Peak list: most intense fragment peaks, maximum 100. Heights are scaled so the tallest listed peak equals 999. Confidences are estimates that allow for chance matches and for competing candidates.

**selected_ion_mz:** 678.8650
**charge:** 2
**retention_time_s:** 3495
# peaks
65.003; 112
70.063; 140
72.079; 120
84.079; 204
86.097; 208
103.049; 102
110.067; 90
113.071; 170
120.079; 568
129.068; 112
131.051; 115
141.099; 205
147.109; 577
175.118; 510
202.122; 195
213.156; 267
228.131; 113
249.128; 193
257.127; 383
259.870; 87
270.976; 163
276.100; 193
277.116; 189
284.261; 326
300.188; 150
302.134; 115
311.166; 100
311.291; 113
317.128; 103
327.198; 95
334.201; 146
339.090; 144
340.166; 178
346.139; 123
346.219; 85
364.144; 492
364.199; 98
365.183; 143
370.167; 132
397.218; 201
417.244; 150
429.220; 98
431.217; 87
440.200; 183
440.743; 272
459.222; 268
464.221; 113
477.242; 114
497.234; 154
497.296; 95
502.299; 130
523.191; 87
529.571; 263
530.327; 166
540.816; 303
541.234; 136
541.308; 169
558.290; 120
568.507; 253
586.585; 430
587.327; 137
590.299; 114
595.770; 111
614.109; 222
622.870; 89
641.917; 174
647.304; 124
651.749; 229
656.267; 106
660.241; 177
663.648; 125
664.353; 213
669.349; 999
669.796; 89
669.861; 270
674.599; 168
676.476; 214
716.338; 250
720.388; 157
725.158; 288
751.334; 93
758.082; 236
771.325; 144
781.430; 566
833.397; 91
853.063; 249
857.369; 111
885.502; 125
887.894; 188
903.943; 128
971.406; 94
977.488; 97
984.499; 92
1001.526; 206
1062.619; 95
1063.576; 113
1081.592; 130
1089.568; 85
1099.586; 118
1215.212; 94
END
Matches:
#1 FESLVNHLIER (prob. 0.99)
PTMs: none | Theoretical neutral mass: 1355.7197 Da | Precursor mass error: -3.2 ppm | Explained intensity: 27% | Cleavages seen: 8 of 10 | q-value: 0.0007
Ion assignments: immonium F (120.079), y6 (781.430), y1 (175.118), b3 (364.144), y9^2+ (540.816), parent-H2O^2+ (669.861), b4-H2O (459.222), immonium L/I (86.097), a2 (249.128), b2 (277.116), y4 (530.327), int. SLV (300.188), y3 (417.244), y5^2+ (334.201), b3-H2O (346.139), b5-H2O (558.290), immonium V (72.079), b4 (477.242), y9-NH3 (1063.576), y8^2+ (497.296), y9-H2O (1062.619)

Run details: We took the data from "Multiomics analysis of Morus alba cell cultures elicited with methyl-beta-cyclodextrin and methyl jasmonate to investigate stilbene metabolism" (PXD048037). Origin (species): Morus alba. The sample: material: suspension culture cells; extract: total protein, phenol extraction, tryptic digest. The sample was digested using trypsin. Fragmentation was carried out by CID, with 6550 iFunnel Q-TOF LC/MS as the instrument.